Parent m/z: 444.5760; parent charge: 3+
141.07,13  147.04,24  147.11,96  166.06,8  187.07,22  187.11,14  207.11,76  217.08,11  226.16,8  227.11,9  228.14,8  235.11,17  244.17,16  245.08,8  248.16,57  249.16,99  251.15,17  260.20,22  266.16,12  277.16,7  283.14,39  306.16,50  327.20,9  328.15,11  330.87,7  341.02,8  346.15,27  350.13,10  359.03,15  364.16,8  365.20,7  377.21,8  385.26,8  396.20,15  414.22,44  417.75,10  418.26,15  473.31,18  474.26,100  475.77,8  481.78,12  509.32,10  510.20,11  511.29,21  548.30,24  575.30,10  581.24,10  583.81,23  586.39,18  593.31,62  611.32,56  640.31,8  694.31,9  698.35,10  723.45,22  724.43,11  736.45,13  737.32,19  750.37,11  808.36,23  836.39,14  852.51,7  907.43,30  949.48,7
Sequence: FYADVNIHKPK
Chance of being right: 99%
Theoretical neutral mass: 1330.7034 Da
Error: +2.1 ppm
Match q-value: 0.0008
Order taken from the database: F1-Y2, N6-I7, H8-K9
Fragment annotation: y1 147.11 | y2-H2O 226.16 | y2 244.17 | a2 283.14 | internal VNI 327.20 | internal YAD 350.13 | b3-H2O 364.16 | internal NIH 365.20 | y7++ 418.26 | y8++ 475.77 | y4 509.32 | y9++ 511.29 | y10-H2O++ 583.81 | b10++ 593.31 | y6 736.45

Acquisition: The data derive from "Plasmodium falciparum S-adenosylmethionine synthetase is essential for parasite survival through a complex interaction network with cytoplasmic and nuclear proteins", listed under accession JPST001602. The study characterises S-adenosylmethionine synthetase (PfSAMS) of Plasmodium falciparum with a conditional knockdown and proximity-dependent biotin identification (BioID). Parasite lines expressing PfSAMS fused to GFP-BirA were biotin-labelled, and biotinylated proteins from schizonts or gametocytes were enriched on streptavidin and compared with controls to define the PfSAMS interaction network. Experimental condition: organism: Plasmodium falciparum; strain: NF54; extract: streptavidin pull-down of biotinylated proteins; method: nanoLC-MS/MS Orbitrap Exploris 480 DDA positive mode. Enzyme: trypsin. MS/MS fragmentation: HCD.